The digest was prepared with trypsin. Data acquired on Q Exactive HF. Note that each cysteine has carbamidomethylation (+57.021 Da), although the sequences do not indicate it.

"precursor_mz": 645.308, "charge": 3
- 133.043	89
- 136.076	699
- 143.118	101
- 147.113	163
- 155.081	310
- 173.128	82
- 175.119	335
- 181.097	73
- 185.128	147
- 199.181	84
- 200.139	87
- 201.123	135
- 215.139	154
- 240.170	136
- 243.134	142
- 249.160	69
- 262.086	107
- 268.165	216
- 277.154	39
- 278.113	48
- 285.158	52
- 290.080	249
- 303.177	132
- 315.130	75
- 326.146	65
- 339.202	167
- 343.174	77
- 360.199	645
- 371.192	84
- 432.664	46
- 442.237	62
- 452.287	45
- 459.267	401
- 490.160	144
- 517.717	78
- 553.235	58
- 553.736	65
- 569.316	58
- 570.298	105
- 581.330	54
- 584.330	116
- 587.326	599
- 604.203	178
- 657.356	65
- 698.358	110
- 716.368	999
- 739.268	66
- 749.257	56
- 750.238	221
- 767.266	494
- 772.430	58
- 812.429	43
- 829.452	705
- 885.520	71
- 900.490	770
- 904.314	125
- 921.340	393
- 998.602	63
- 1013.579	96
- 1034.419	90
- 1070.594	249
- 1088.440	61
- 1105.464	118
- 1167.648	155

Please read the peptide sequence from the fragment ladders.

The 3+ precursor at m/z 645.308 corresponds to a neutral mass of 1932.902 Da.

The y-ion series, read from the C-terminus, with a start of 19.018 (water plus a proton):
y1 175.119: +156.101 = R
y2 303.177: +128.058 = Q
y3 360.199: +57.022 = G
y4 459.267: +99.068 = V
y5 587.326: +128.059 = Q
y6 716.368: +129.042 = E
y7 829.452: +113.084 = L/I
y8 900.490: +71.038 = A
y9 1013.579: +113.089 = L/I
y10 1070.594: +57.015 = G
y11 1167.648: +97.054 = P
MH+ - last y ion: 766.26 = an unassigned stretch

b series, N-terminal end first, starting from the mass of a proton (1.007):
b2 290.080: +289.073 = a gap that may be C(+57.02) + E (this step gives no order)
b4 490.160: +200.080 = a gap that may be A + E (this step gives no order)
b5 604.203: +114.043 = N
b6 767.266: +163.063 = Y
b8 921.340: +154.074 = a gap that may be G + P (this step gives no order)
b9 1034.419: +113.079 = L/I
b10 1105.464: +71.045 = A

Result: (289.073 Da)(200.080 Da)NYPGLALEQVGQR, incomplete where a mass is shown. L is written for L/I.

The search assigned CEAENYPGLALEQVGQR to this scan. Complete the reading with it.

289.073 = C(+57.02)E (calculated 289.073)
200.080 = AE (calculated 200.080)
Total: 1932.900 Da calculated, 1932.902 Da from the precursor.

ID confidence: 0.99
Identified fragments:
m/z 175.119: y1+
m/z 303.177: y2+
m/z 360.199: y3+
m/z 459.267: y4+
m/z 587.326: y5+
m/z 716.368: y6+
m/z 829.452: y7+
m/z 900.490: y8+
m/z 1013.579: y9+
m/z 1070.594: y10+
m/z 1167.648: y11+
m/z 584.330: y11++
m/z 290.080: b2+
m/z 490.160: b4+
m/z 604.203: b5+
m/z 767.266: b6+
m/z 921.340: b8+
m/z 1034.419: b9+
m/z 1105.464: b10+
m/z 343.174: y3-NH3+
m/z 442.237: y4-NH3+
m/z 570.298: y5-NH3+
m/z 698.358: y6-H2O+
m/z 812.429: y7-NH3+
m/z 749.257: b6-H2O+
m/z 750.238: b6-NH3+
m/z 904.314: b8-NH3+
m/z 1088.440: b10-NH3+
m/z 133.043: a1+
m/z 262.086: a2+
m/z 739.268: a6+
m/z 155.081: internal PG
m/z 185.128: internal LA
m/z 215.139: internal LE-CO
m/z 243.134: internal LE
m/z 268.165: internal PGL
m/z 278.113: internal NY
m/z 285.158: internal QVG
m/z 315.130: internal AEN
m/z 339.202: internal PGLA
m/z 371.192: internal LEQ
m/z 452.287: internal PGLAL
m/z 581.330: internal PGLALE
m/z 136.076: imm. Y